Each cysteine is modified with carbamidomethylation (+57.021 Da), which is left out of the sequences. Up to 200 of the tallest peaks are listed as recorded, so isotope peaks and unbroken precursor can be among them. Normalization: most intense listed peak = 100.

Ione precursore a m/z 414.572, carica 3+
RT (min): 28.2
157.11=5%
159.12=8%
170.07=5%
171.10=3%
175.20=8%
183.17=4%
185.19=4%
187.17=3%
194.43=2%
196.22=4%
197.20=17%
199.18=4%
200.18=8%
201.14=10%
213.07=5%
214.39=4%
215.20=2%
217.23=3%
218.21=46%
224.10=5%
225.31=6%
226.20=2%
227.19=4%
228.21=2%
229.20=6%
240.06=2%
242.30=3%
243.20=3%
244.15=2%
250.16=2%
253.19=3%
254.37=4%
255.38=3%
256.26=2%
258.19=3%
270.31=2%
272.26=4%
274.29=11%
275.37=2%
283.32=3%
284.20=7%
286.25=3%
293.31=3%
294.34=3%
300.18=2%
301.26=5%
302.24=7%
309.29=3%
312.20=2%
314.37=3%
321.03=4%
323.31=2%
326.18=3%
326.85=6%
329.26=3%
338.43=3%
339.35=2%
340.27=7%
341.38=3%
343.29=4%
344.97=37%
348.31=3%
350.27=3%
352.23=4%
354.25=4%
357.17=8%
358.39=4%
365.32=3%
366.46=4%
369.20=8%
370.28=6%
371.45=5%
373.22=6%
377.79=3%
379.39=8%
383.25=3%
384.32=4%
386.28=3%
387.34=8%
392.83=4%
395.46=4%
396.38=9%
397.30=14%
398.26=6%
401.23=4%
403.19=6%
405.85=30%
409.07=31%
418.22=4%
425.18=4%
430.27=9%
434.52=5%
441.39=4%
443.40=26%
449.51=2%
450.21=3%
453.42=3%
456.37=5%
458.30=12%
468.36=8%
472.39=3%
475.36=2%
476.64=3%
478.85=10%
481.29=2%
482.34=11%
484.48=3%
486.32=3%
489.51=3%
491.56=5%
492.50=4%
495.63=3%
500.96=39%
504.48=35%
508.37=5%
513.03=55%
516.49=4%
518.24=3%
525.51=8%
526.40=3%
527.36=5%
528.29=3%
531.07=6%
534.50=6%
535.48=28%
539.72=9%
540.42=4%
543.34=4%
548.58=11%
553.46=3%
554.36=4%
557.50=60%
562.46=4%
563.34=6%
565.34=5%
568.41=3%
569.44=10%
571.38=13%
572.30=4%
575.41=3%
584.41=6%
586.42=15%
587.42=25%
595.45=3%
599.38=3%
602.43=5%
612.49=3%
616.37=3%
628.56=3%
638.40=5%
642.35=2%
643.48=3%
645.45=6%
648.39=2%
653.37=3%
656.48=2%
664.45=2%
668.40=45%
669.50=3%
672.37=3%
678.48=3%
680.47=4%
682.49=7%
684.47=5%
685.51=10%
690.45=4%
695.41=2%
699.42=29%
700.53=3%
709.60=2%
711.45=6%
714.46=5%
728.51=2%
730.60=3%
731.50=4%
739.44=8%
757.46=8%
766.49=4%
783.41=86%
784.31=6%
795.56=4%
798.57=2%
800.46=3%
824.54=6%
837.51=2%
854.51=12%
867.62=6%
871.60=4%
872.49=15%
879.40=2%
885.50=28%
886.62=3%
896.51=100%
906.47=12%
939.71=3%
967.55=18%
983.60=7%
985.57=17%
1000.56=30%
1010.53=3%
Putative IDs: {"KLDWLRPDAK": "99%"}
Modified residues: none | Theoretical neutral mass: 1240.6928 Da | Bond coverage: 7 of 9
Explained peaks:
| m/z | ion |
|---|---|
| 218.21 | y2 |
| 430.27 | y4 |
| 586.42 | y5 |
| 699.42 | y6 |
| 885.50 | y7 |
| 443.40 | y7++ |
| 1000.56 | y8 |
| 500.96 | y8++ |
| 557.50 | y9++ |
| 357.17 | b3 |
| 543.34 | b4 |
| 513.03 | b8++ |
| 201.14 | y2-NH3 |
| 548.58 | b9++ or y9-H2O++ |
| 159.12 | imm(W) |
| 700.53 | y6 isotope |
| 886.62 | y7 isotope |

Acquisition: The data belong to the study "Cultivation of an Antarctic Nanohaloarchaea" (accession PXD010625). Experimental condition: run type: fraction series; organism: Candidatus Nanohaloarchaeum antarcticus with Halorubrum lacusprofundi (enrichment co-culture); material: cells (whole cell protein extract); extract: SDS-PAGE gel slice, in-gel trypsin digest; fraction: gel slice 95-175 kDa. Enzyme used for proteolysis: trypsin. Measured on Orbitrap Fusion Lumos. Fragment masses are of low resolution, good to about 0.5 m/z.